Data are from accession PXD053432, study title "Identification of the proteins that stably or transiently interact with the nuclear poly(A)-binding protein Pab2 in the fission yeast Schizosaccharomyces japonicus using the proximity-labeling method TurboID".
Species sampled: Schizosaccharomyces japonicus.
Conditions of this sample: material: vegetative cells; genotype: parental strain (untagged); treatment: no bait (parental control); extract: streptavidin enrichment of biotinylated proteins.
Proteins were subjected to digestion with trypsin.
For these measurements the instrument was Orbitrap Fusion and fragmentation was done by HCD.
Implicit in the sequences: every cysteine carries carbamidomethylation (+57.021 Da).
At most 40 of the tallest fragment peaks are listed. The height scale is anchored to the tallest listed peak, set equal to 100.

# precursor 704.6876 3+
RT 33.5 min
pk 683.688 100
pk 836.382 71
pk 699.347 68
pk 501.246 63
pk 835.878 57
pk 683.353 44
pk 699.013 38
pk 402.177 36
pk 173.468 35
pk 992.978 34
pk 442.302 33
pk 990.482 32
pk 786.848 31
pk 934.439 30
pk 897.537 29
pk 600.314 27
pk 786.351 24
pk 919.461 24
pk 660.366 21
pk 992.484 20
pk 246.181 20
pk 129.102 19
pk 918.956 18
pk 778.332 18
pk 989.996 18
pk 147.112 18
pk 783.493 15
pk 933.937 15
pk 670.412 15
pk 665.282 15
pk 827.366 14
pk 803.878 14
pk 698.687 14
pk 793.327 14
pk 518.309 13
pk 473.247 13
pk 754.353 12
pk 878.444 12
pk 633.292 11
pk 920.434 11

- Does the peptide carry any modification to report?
  Yes, record oxidation on M2.

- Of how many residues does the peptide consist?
  A total of 18 residues.

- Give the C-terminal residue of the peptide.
  That is lysine (K).

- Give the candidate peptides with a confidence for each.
  KM[Oxidation]EDICPSTHNLEVPVVK
ID confidence: high, 99%

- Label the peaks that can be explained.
  147.112 [y1] | 246.181 [y2] | 442.302 [y4] | 670.412 [y6] | 783.493 [y7] | 897.537 [y8] | 660.366 [y12++] | 918.956 [y16++] | 992.484 [y17++] | 633.292 [b5] | 793.327 [b6] | 665.282 [b11++] | 786.351 [b13++] | 835.878 [b14++] | 933.937 [b16++] | 129.102 [y1-H2O] | 827.366 [b14-NH3++] | 683.353 [p-CH4SO+++] | 698.687 [p-H2O+++] | 699.013 [p-NH3+++] | 683.688 [p-CH4SO+++ M+1] | 699.347 [p-NH3+++ M+1] | 786.848 [b13++ M+1] | 836.382 [b14++ M+1] | 919.461 [y16++ M+1] | 934.439 [b16++ M+1] | 992.978 [y17++ M+1]